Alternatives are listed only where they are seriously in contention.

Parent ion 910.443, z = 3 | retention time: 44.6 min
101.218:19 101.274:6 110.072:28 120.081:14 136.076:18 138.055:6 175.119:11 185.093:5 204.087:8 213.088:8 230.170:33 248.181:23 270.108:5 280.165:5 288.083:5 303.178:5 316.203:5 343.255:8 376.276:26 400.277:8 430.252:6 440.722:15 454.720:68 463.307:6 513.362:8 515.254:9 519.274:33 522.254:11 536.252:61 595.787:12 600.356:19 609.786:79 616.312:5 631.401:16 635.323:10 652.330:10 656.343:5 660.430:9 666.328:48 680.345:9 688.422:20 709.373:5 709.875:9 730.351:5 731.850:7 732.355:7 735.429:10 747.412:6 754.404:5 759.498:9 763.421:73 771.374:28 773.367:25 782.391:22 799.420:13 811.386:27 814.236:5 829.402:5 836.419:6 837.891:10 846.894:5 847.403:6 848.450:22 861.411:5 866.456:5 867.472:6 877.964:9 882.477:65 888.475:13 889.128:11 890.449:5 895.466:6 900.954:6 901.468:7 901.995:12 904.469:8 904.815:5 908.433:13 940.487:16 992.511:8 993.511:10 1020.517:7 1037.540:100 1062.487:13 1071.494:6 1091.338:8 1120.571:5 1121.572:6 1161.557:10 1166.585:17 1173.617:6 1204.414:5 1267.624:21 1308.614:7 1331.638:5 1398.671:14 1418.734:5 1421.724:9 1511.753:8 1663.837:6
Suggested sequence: (tmt)-AEPEDHYFLMTEPPLNTPENR (99%)
Molecular formula: C118[13C]4H182N29[15N]O39S; Monoisotopic mass: 2728.3006 Da; Bonds covered: 15 of 20
Peak labels: imm H at 110.072, imm F at 120.081, imm Y at 136.076, y1 at 175.119, cleaved tag at 230.170, b2 at 430.252, b6(2+) at 454.720, y4 at 515.254, y9(2+) at 519.274, b7(2+) at 536.252, b8(2+) at 609.786, y5 at 616.312, internal PLNTPE at 652.330, b4 at 656.343, b9(2+) at 666.328, y6 at 730.351, b10(2+) at 731.850, b10(2+) isotope at 732.355, b5 at 771.374, b11-H2O(2+) at 773.367, b12-H2O(2+) at 837.891, b12(2+) at 846.894, b12(2+) isotope at 847.403, b6 at 908.433, y8 at 940.487, y9-NH3 at 1020.517, y9 at 1037.540, b7 at 1071.494, y10 at 1166.585, y11 at 1267.624, b9 at 1331.638, y12 at 1398.671, y13 at 1511.753

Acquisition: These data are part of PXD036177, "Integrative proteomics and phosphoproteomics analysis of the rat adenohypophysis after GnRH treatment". Source organism: Rattus norvegicus. The proteins were cleaved with trypsin. Instrument = Q Exactive HF; fragmentation = HCD.